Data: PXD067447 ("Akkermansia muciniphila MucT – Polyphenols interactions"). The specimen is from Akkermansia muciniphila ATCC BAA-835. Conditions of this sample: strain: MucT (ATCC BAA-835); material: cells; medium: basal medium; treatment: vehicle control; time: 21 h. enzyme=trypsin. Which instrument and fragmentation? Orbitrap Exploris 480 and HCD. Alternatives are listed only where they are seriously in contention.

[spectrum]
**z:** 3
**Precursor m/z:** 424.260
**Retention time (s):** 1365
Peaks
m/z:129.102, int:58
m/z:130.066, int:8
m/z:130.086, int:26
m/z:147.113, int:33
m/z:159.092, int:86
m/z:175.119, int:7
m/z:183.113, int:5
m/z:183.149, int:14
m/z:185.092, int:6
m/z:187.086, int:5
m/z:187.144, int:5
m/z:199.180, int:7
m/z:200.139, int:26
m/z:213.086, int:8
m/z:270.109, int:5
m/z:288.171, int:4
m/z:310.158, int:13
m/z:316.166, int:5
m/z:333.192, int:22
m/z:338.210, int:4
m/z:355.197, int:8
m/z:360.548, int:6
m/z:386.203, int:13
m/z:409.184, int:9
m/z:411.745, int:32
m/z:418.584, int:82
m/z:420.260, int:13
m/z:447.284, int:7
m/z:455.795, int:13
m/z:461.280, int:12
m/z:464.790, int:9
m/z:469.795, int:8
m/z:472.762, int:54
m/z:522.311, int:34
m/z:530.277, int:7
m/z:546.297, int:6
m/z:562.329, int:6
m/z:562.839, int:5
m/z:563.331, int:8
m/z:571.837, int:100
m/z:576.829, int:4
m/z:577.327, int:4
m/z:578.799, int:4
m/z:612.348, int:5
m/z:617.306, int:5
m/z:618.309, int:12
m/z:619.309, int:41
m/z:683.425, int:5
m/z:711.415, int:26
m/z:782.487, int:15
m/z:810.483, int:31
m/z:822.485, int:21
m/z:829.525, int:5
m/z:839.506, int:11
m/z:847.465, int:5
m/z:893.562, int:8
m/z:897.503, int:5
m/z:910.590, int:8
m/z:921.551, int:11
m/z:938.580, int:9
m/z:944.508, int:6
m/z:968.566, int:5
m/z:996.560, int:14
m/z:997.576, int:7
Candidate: KVDRLLNVWK - 0.99
Protein: Glycosyl transferase group 1 (Amuc_2082, B2UPC0) | Precursor neutral mass: 1269.758 Da
Assignments: 129.102 -> y1-H2O, 130.086 -> y1-NH3, 147.113 -> y1, 159.092 -> imm W, 316.166 -> y2-NH3, 333.192 -> y2, 411.745 -> b7-NH3++, 418.584 -> p-NH3+++, 420.260 -> b7++, 461.280 -> b8-NH3++, 464.790 -> y7++, 469.795 -> b8++, 522.311 -> y8++, 546.297 -> y4, 562.839 -> b9++, 563.331 -> y9-NH3++, 571.837 -> y9++, 822.485 -> b7-NH3, 839.506 -> b7, 921.551 -> b8-NH3, 938.580 -> b8